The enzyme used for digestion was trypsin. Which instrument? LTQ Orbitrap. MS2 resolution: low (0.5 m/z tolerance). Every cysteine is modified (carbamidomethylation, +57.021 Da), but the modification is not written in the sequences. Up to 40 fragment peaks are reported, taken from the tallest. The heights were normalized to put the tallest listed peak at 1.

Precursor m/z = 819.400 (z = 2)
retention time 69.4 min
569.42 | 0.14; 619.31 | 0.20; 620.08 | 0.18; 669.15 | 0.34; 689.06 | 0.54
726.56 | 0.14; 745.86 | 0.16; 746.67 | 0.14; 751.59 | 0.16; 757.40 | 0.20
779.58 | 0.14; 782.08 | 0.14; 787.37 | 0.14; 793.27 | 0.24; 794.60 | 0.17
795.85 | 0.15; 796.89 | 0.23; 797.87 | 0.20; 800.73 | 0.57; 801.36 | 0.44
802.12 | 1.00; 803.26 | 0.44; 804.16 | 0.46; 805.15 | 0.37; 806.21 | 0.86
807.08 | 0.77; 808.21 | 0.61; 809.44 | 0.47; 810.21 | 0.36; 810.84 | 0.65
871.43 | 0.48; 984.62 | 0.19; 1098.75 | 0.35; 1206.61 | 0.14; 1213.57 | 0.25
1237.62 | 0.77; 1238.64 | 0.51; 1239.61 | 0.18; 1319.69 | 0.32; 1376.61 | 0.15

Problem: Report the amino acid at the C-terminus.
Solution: Lysine (K)

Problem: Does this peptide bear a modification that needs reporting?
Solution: No, there is none to report.

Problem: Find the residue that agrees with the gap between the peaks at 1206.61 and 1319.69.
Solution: Gap: 113.08 | Match: leucine or isoleucine (L/I) | Residue mass: 113.08

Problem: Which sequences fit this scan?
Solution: FNYDNLNSTHLTAK 99%

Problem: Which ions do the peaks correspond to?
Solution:
mz,ion
810.84,prec-H2O^2+
689.06,y12^2+
871.43,y8
1098.75,y10
1319.69,b11
1213.57,y11
757.40,y7
984.62,y9
745.86,y13^2+
1376.61,y12
1206.61,b10
569.42,y5